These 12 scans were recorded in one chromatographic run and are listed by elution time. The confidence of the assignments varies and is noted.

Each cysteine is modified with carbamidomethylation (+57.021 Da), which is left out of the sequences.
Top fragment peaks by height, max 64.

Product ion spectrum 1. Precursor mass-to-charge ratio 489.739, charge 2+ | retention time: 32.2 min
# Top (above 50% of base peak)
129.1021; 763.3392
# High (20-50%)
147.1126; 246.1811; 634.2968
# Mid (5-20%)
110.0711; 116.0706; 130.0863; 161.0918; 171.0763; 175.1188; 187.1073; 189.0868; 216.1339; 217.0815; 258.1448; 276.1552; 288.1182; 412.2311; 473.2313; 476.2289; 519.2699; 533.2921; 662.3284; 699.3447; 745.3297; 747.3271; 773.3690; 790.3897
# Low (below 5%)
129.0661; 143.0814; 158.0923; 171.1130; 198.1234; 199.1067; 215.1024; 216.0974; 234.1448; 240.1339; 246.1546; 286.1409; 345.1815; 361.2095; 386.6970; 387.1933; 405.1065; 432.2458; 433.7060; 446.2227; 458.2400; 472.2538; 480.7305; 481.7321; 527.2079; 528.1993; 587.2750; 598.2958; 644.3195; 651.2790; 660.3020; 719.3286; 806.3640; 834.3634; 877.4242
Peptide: TSQETADVK
Estimated confidence: 0.99
Modified residues: none
Neutral mass: 977.463 Da
Labelled peaks:
- 129.1021: y1-18
- 147.1126: y1
- 246.1811: y2
- 161.0918: a2
- 130.0863: y1-17
- 189.0868: b2
- 662.3284: y6
- 533.2921: y5
- 258.1448: y5-18^2
- 773.3690: y7-17
- 171.0763: b2-18
- 288.1182: TAD internal
- 790.3897: y7
- 432.2458: y4
- 361.2095: y3
- 386.6970: y7-18^2
- 644.3195: y6-18
- 877.4242: y8
- 286.1409: ADV internal
- 480.7305: parent-18^2

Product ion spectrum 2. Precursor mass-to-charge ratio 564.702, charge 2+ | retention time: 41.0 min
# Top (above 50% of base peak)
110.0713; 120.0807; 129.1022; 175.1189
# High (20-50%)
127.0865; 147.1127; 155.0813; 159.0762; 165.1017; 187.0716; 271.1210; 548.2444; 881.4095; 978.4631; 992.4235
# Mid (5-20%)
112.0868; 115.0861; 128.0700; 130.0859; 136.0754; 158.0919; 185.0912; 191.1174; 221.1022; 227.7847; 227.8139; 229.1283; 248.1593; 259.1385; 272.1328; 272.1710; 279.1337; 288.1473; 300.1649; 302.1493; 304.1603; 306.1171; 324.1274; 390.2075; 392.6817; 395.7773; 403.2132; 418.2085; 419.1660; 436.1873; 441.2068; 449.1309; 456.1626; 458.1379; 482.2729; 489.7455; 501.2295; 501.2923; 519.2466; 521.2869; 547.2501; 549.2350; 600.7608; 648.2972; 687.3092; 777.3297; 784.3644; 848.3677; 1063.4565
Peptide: no confident match
Neutral mass: 1127.389 Da

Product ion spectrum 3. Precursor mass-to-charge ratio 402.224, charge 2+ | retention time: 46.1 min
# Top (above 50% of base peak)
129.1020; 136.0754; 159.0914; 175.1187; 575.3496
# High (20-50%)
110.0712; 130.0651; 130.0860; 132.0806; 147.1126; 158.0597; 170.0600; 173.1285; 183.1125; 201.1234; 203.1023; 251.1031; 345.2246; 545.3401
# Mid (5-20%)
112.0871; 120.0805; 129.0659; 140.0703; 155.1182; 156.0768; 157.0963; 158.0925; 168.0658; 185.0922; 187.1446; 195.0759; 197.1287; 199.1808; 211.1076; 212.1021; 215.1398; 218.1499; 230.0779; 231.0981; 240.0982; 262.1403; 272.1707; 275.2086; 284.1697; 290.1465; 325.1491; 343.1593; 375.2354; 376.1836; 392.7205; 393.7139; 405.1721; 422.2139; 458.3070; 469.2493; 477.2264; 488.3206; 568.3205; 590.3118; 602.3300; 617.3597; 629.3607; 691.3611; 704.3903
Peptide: no confident match
Neutral mass: 802.433 Da

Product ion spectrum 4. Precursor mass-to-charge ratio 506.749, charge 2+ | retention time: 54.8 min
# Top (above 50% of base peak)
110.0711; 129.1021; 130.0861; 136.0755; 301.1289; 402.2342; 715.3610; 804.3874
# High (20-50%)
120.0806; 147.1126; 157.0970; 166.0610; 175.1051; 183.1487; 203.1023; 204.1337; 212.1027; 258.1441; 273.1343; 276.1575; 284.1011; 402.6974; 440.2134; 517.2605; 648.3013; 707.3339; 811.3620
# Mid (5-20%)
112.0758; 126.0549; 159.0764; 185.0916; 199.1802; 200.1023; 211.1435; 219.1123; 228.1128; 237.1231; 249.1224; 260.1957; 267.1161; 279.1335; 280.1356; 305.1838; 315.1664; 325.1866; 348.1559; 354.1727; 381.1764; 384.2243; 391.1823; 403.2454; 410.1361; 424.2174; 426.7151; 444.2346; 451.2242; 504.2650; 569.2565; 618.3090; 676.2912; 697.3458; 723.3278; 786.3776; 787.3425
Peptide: unidentified
Neutral mass: 1011.483 Da

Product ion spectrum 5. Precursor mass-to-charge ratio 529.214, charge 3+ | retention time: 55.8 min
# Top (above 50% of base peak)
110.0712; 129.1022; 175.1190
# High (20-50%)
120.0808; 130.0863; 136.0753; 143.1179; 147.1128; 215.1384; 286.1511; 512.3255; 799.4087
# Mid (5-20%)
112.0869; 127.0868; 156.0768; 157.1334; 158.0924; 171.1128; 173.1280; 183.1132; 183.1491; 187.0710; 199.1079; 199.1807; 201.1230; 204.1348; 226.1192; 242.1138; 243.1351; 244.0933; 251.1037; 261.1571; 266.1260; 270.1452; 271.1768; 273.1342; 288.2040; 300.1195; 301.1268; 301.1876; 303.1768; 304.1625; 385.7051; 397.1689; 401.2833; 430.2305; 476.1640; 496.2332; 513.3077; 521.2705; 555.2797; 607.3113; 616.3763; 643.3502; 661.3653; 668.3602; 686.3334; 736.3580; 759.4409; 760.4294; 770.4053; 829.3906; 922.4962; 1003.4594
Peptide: unknown
Neutral mass: 1584.620 Da

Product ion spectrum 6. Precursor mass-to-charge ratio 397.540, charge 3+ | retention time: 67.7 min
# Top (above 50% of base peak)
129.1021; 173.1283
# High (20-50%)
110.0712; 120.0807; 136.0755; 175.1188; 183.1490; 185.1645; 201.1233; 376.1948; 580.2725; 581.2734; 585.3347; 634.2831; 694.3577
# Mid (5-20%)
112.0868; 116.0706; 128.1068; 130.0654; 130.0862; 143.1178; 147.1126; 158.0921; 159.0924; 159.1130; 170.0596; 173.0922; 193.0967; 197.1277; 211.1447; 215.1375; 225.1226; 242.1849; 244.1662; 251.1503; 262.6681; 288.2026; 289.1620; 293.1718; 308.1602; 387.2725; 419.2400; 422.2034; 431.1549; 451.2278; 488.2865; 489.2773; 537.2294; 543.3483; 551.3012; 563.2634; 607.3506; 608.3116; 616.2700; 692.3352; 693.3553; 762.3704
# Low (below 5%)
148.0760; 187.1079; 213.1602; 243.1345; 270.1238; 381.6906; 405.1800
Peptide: SVEIKEENSR
Estimated confidence: 0.75
Alternatives: anything else 0.25
Neutral mass: 1189.598 Da
Labelled peaks:
- 634.2831: y5
- 175.1188: y1
- 376.1948: y3
- 159.1130: a2
- 616.2700: y5-18
- 158.0921: y1-17
- 112.0868: R-17 immonium
- 762.3704: y6
- 381.6906: y6^2
- 187.1079: b2

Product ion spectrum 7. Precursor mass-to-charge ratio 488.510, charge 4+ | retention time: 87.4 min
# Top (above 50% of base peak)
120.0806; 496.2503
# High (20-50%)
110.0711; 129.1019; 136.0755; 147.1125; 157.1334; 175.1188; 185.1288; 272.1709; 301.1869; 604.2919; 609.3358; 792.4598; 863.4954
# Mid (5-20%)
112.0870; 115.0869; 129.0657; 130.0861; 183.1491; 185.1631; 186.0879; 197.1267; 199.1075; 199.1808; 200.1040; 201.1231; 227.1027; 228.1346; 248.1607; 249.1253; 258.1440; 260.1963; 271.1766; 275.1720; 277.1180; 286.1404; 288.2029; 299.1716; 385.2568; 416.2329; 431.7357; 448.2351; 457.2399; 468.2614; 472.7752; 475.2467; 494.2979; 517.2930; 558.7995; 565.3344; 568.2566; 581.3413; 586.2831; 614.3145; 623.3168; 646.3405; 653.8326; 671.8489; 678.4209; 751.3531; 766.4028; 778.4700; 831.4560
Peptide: not identified
Neutral mass: 1950.011 Da
Seems to contain ions of: IANLAFVTK [z=2] - y1 147.1125, b2 185.1288, y2 248.1607, b3 299.1716, y4 494.2979, y5 565.3344, y6 678.4209, y7 792.4598, y8 863.4954

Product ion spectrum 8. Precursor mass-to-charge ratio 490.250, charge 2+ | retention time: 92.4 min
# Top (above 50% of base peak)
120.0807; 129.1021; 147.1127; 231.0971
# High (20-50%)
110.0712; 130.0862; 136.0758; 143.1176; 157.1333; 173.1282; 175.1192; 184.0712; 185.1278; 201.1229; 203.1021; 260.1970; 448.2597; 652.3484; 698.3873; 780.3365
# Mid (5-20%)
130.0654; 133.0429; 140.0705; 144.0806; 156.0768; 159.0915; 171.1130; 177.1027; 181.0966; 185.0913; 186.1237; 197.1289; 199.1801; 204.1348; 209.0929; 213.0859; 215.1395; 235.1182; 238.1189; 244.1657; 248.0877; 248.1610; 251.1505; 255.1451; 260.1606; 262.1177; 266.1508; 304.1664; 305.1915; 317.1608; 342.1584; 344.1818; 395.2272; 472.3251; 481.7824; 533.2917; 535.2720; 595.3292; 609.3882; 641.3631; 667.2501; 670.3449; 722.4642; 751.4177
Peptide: none found
Neutral mass: 978.485 Da

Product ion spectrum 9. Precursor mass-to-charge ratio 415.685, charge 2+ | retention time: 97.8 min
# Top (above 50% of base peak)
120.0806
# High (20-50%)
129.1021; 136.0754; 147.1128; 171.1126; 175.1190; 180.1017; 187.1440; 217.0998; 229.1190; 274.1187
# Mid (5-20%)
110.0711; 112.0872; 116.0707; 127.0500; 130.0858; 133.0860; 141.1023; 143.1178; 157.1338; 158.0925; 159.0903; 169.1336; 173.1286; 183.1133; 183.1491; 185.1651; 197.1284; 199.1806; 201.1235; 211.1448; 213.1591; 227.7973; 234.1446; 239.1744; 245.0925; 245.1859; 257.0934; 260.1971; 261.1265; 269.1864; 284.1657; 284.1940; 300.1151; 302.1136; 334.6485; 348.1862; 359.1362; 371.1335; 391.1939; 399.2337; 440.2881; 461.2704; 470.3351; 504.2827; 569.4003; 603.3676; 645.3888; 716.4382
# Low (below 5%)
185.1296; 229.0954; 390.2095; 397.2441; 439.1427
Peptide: no reliable match
Neutral mass: 829.355 Da

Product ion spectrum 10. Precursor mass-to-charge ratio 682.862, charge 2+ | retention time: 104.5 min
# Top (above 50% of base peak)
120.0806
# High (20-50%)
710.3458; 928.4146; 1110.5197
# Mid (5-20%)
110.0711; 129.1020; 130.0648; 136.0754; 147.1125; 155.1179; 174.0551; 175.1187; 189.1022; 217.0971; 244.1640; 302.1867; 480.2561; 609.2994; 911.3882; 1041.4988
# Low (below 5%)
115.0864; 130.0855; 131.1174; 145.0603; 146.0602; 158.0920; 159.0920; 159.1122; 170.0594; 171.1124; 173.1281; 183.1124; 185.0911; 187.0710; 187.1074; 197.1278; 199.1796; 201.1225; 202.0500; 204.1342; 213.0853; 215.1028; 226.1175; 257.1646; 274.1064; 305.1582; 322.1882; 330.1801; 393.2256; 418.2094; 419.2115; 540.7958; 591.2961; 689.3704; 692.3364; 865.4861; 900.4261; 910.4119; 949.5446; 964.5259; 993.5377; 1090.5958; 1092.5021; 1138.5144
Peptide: none found
Neutral mass: 1363.709 Da

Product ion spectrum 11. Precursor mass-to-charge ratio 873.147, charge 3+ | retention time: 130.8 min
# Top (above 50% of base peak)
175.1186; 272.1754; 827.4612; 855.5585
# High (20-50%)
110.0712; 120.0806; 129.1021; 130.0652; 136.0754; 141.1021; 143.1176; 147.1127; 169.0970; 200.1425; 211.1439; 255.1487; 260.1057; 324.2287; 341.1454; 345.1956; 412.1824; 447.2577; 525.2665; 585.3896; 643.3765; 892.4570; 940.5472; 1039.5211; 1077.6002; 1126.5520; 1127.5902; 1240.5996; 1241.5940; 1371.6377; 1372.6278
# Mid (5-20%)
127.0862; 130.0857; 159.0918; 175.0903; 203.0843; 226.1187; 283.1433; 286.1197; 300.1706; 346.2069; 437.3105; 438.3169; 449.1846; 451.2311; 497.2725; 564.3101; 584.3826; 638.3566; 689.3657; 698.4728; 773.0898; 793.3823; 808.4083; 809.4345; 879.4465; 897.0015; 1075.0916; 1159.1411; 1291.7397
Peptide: WLPAGDALLQM(+15.99)ITIHLPSPVTAQK at M+1
Estimated confidence: 0.90
Modified residues: oxidation on M11
Neutral mass: 2616.419 Da (M+1 peak)
Labelled peaks:
- 827.4612: y8
- 272.1754: a2
- 341.1454: PAGD internal
- 1127.5902: b21-17^2
- 1077.6002: y10
- 110.0712: H immonium
- 643.3765: y6
- 940.5472: y9
- 147.1127: y1
- 447.2577: y4
- 525.2665: PAGDAL internal
- 129.1021: y1-18
- 412.1824: PAGDA internal
- 300.1706: b2
- 346.2069: y3
- 497.2725: PVTAQ internal
- 159.0918: W immonium
- 1291.7397: y12
- 773.0898: y22^3
- 226.1187: PAG internal
- 1159.1411: y22^2
- 130.0857: y1-17
- 897.0015: y16^2
- 1075.0916: y20^2

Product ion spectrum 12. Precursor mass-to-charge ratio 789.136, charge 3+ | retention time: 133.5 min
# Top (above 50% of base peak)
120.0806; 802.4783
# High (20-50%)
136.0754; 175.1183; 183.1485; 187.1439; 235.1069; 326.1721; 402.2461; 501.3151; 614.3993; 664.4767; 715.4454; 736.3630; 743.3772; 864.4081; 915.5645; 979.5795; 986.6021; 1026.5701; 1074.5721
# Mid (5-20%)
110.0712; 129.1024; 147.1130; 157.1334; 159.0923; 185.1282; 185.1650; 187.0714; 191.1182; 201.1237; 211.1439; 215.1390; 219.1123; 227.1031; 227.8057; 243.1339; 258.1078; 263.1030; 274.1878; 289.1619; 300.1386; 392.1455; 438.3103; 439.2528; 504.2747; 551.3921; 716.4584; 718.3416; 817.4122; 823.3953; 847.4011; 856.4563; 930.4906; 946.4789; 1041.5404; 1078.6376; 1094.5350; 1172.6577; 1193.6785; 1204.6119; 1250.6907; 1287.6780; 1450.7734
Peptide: not identified
Neutral mass: 2364.386 Da
Seems to contain ions of: KPLVIIAEDVDGEALSTLVLNR [z=3] - y1 175.1183, y2 289.1619, y3 402.2461, b4 438.3103, y4 501.3151, b5 551.3921, y5 614.3993, b6 664.4767, y6 715.4454, y7 802.4783, y8 915.5645, b9 979.5795, y9 986.6021, y11 1172.6577, b11 1193.6785, b12 1250.6907, b14 1450.7734

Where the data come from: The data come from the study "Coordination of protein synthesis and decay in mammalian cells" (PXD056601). Derived from Mus musculus. Peptides were generated by digestion with trypsin. The spectra come from Orbitrap Exploris 480, and fragmentation was by HCD.